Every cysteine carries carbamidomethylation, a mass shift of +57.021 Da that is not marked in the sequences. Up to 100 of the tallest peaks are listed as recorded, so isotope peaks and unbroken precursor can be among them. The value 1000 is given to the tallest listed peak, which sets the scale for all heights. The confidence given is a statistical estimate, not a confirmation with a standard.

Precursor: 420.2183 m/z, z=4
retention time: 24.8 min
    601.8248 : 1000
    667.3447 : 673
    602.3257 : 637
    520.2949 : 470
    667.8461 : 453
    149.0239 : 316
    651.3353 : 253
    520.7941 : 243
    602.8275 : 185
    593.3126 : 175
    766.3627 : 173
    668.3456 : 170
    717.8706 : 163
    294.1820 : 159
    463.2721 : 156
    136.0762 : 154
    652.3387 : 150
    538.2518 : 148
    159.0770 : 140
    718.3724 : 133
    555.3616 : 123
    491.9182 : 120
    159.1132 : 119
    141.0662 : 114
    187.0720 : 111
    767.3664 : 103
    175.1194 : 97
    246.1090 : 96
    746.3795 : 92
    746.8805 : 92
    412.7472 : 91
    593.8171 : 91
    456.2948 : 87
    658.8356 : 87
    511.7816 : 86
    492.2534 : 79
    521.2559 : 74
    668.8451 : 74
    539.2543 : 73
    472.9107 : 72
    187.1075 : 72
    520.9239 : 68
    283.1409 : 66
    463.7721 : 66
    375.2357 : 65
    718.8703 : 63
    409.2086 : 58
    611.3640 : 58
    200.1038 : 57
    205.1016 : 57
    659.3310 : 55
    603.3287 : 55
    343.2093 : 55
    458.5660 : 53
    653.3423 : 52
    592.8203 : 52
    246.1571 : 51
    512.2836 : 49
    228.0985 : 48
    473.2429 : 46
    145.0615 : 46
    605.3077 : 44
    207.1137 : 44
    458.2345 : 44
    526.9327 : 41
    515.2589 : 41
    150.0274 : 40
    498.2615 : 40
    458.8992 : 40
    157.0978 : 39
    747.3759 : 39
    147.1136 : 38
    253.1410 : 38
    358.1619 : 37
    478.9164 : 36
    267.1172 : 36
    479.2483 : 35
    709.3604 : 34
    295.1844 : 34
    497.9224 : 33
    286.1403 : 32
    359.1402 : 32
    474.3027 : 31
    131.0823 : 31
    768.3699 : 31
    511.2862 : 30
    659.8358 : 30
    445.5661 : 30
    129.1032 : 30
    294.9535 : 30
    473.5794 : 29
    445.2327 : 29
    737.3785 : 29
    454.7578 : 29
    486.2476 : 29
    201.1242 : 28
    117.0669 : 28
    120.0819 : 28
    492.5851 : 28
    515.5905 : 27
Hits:
#1 VSGTMYNTGRHVSLR [confident]
Formula: C70H116N24O22S
Calculated mass: 1676.8417 Da
Matched intensity: 68%
Cleavages seen: 12 of 14
Source protein: Carbonic anhydrase-related protein 10 (CA10, Q9NS85)
Organism: Homo sapiens
Interpreted peaks: y(1) 175.1194 | y(3) 375.2357 | y(4) 474.3027 | y(5) 611.3640 | y(7)++ 412.7472 | y(8)++ 463.2721 | y(9)++ 520.2949 | y(10)++ 601.8248 | y(11)++ 667.3447 | y(11)+++ 445.2327 | y(12)++ 717.8706 | y(12)+++ 478.9164 | y(13)++ 746.3795 | y(13)+++ 497.9224 | y(14)+++ 526.9327 | b(2) 187.1075 | y(4)-H2O 456.2948 | y(8)-NH3++ 454.7578 | y(9)-H2O++ 511.2862 | y(9)-NH3++ 511.7816 | y(10)-H2O++ 592.8203 | y(10)-NH3++ 593.3126 | y(11)-NH3++ 658.8356 | y(12)-NH3++ 709.3604 | y(13)-H2O++ 737.3785 | a(2) 159.1132 | int(SG-CO) 117.0669 | int(GT-CO) 131.0823 | int(GT-H2O) 141.0662 | int(SG) 145.0615 | int(GT) 159.0770 | int(SL) 201.1242 | int(SGT-H2O) 228.0985 | int(SGT) 246.1090 | immonium Y 136.0762 | y(11)+++ isotope 445.5661 | y(8)++ isotope 463.7721 | y(12)+++ isotope 479.2483 | y(13)+++ isotope 498.2615 | y(9)-NH3++ isotope 512.2836 | y(9)++ isotope 520.7941 | y(10)-NH3++ isotope 593.8171 | y(10)++ isotope 602.3257 | y(10)++ 2nd isotope 602.8275 | y(10)++ 3rd isotope 603.3287 | y(11)-NH3++ isotope 659.3310 | y(11)-NH3++ 2nd isotope 659.8358 | y(11)++ isotope 667.8461 | y(11)++ 2nd isotope 668.3456 | y(11)++ 3rd isotope 668.8451 | y(12)++ isotope 718.3724 | y(12)++ 2nd isotope 718.8703 | y(13)++ isotope 746.8805 | y(13)++ 2nd isotope 747.3759

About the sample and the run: The sample originates from Homo sapiens. The sample was digested using trypsin. The experiment used HCD for fragmentation.